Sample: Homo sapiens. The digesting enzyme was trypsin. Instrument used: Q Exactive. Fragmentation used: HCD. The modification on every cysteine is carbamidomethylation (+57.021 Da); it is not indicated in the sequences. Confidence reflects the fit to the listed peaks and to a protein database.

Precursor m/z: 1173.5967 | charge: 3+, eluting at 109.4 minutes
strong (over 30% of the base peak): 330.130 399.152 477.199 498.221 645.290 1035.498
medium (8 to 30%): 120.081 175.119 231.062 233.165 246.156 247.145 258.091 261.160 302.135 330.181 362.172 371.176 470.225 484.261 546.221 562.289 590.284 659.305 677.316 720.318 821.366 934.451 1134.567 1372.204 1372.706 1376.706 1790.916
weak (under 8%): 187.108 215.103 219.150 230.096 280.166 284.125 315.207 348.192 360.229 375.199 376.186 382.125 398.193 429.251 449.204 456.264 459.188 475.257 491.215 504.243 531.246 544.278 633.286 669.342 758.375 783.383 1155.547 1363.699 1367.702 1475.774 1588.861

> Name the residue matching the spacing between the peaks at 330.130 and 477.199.
A residue mass of 147.068, that of phenylalanine (F), matches the observed gap of 147.069.

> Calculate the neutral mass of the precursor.
Neutral mass = 3 × (m/z − 1.00728) = 3517.768 Da.

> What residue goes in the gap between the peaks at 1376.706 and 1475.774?
The separation is 99.068, consistent with valine (V) at residue mass 99.068.

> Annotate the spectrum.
{"175.119": "y1", "246.156": "y2", "375.199": "y3", "504.243": "y4", "633.286": "y5", "720.318": "y6", "821.366": "y7", "934.451": "y8", "1035.498": "y9", "1134.567": "y10", "1376.706": "y11", "1475.774": "y12", "1588.861": "y13", "1790.916": "y15", "1372.204": "y24^2", "231.062": "b2", "330.130": "b3", "477.199": "b4", "590.284": "b5", "677.316": "b6", "1363.699": "y24-NH3^2", "459.188": "b4-H2O", "659.305": "b6-H2O", "758.375": "b7-H2O", "302.135": "a3", "449.204": "a4", "562.289": "a5", "187.108": "int(SV)", "215.103": "int(DV)", "219.150": "int(VF-CO)", "230.096": "int(PC-CO)", "233.165": "int(FL-CO)", "247.145": "int(VF)", "258.091": "int(PC)", "261.160": "int(FL)", "330.181": "int(FLS-H2O)", "348.192": "int(FLS)", "360.229": "int(VFL)", "362.172": "int(DVF)", "371.176": "int(PCI)", "475.257": "int(DVFL)", "484.261": "int(PCIL)", "669.342": "int(PCILGQ)", "120.081": "imm. F", "1372.706": "y24^2 isotope"}

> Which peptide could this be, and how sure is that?
DDVFLSVPCILGQNGISDLVK[+114.0429]VTLTSEEEAR
Confidence in the match: confident